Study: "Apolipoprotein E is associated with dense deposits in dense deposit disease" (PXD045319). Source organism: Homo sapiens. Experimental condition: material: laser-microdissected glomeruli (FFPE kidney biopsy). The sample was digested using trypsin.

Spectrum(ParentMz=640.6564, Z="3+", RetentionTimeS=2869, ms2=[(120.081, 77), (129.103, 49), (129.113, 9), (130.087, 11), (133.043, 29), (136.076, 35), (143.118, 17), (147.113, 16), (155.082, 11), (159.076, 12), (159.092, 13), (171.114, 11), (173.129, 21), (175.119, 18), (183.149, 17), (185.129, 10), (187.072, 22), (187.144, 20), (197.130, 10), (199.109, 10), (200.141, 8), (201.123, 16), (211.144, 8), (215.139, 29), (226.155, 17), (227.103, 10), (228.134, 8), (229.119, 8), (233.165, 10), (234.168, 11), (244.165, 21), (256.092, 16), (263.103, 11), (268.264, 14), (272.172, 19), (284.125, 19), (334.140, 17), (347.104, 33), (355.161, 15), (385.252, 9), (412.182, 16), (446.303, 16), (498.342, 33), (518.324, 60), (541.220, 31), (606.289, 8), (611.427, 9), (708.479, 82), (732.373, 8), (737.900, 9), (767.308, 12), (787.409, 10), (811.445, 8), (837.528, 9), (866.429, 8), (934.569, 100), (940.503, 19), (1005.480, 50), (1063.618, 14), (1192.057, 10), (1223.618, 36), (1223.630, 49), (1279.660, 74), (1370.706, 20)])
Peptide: GEC(cam)VPGEQEPEPILIPR
Probability: 99%
Modifications: carbamidomethylation on C3; Theoretical neutral mass: 1918.9459 Da; Error: +0.8 ppm; Cleavages seen: 12 of 16; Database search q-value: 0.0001; From protein: Protein AMBP (AMBP, P02760); Protein's organism: Homo sapiens; Precursor neutral mass: 1918.947 Da; Stretches of unproven order: G1-E2, P5-Q8
Peak labels: y1 175.12 | y2 272.17 | y3 385.25 | y4 498.34 | y5 611.43 | y6 708.48 | y7 837.53 | y8 934.57 | y9 1063.62 | y13²⁺ 737.90 | b2 187.07 | b3 347.10 | a2 159.08 | int PGE 284.13 | int QEP 355.16 | int PGEQ 412.18 | Imm-R 129.11 | Imm-C(cam) 133.04